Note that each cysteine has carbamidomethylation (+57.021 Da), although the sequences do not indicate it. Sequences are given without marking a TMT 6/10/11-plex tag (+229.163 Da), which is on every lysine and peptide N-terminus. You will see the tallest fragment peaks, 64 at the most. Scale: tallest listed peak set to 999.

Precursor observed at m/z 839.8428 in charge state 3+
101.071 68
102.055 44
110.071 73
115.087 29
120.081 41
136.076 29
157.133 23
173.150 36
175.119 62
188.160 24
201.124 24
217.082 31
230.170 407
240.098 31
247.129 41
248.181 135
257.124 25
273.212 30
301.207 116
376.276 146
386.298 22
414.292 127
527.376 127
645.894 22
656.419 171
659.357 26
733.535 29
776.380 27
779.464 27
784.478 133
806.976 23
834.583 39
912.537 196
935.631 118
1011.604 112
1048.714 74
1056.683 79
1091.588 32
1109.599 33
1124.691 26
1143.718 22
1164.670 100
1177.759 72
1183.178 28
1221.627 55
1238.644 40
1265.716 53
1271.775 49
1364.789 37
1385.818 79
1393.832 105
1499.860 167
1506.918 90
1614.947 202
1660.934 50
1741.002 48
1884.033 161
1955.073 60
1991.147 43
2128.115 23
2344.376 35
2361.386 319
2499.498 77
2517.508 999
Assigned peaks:
m/z 376.276: y1
m/z 733.535: y2
m/z 834.583: y3
m/z 935.631: y4
m/z 1048.714: y5
m/z 1177.759: y6
m/z 1393.832: y8
m/z 1506.918: y9
m/z 1991.147: y13
m/z 301.207: b1
m/z 414.292: b2
m/z 527.376: b3
m/z 656.419: b4
m/z 784.478: b5
m/z 912.537: b6
m/z 1011.604: b7
m/z 1124.691: b8
m/z 273.212: a1
m/z 386.298: a2
m/z 2517.508: prec
m/z 101.071: imm Q
m/z 102.055: imm E
m/z 230.170: tag ion
Best match: AILEQQVLSEELTTKK (prob. 99%)
Mods: only the fixed ones; Precursor mass error: +1.3 ppm; Intensity explained: 57%; Bond coverage: 14 of 15; Order not fixed by the main ion series: S9-E10

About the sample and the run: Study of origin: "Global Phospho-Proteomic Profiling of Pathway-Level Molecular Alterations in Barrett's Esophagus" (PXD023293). Source organism: Homo sapiens. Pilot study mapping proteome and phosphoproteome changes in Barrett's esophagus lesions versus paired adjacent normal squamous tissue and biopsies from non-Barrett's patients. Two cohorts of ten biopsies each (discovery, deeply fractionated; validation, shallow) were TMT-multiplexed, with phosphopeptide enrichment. The sample: material: esophageal biopsy; multiplexed: Barrett's esophagus, paired adjacent normal and non-Barrett's control biopsies. Proteins were cut into peptides with trypsin. Spectra were acquired on Q Exactive HF-X. Where isotope peaks gave a fragment's charge, it was converted to its singly charged m/z.